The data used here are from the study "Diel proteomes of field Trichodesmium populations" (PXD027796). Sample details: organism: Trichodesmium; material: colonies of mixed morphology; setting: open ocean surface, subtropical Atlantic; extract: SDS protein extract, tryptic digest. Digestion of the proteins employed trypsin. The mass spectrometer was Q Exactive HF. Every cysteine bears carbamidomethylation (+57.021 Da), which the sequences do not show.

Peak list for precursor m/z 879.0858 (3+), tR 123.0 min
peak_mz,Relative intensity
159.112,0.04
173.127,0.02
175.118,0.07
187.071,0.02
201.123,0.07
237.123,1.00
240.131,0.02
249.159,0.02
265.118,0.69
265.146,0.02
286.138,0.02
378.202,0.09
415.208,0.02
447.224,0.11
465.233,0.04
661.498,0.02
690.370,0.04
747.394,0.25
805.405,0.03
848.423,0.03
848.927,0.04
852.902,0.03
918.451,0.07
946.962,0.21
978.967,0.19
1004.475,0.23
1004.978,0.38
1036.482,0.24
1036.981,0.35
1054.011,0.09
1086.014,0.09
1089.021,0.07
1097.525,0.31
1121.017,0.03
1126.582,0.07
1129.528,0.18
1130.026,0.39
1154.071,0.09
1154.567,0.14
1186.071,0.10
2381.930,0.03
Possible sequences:
  TYISVDGGM[+15.9949]SDNPRPITYQSVYR - 0.90
Calculated monoisotopic mass: 2634.2384 Da
Precursor error: -1.1 ppm
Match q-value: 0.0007
Ion assignments: 175.118 -> y1 | 1126.582 -> y9 | 690.370 -> y11^2 | 747.394 -> y12^2 | 848.423 -> y14^2 | 978.967 -> y17^2 | 1036.482 -> y18^2 | 1086.014 -> y19^2 | 1129.528 -> y20^2 | 1186.071 -> y21^2 | 265.118 -> b2 | 378.202 -> b3 | 465.233 -> b4 | 946.962 -> y17-64^2 | 1004.475 -> y18-64^2 | 1054.011 -> y19-64^2 | 1097.525 -> y20-64^2 | 1121.017 -> y20-17^2 | 1154.071 -> y21-64^2 | 447.224 -> b4-18 | 237.123 -> a2 | 173.127 -> internal IS-28 | 201.123 -> internal IS | 848.927 -> y14^2 iso1 | 1004.978 -> y18-64^2 iso1 | 1036.981 -> y18^2 iso1 | 1130.026 -> y20^2 iso1 | 1154.567 -> y21-64^2 iso1